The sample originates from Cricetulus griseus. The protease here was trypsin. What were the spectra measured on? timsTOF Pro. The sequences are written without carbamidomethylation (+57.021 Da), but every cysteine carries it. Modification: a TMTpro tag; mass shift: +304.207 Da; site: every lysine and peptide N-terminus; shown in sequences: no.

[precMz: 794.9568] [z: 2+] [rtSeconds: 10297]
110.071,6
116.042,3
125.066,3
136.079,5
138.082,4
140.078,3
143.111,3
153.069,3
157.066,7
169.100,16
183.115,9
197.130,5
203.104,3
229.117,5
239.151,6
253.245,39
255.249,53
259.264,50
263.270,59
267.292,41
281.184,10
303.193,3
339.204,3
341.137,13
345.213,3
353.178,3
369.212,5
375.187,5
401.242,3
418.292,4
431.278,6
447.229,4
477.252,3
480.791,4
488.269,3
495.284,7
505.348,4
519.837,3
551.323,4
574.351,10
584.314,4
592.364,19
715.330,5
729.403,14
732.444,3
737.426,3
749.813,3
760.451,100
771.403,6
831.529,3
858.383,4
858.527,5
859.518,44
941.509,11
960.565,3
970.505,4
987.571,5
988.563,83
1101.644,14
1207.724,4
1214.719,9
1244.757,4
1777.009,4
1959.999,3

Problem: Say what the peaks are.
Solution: 375.187 -> y(3) | 418.292 -> b(1) | 488.269 -> y(4) | 574.351 -> b(3)-H2O | 592.364 -> b(3) | 760.451 -> b(5) | 831.529 -> a(6) | 859.518 -> b(6) | 960.565 -> a(7) | 988.563 -> b(7) | 1101.644 -> b(8) | 1214.719 -> b(9)

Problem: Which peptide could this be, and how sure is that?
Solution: LSSPAVELLNEL (99%)

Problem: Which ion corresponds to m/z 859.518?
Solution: The signal at m/z 859.518 is annotated b(6): the first 6 residues (LSSPAV), charge 1+.

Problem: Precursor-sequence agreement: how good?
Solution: Theory gives m/z 794.9595; the error is then -3.4 ppm.

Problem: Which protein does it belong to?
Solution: Alpha-mannosidase (Man2a1, A0A8C2LPL6), residues 1027 to 1038 (other genes whose proteins hold it: 1).

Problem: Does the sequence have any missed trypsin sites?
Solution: Count: 0.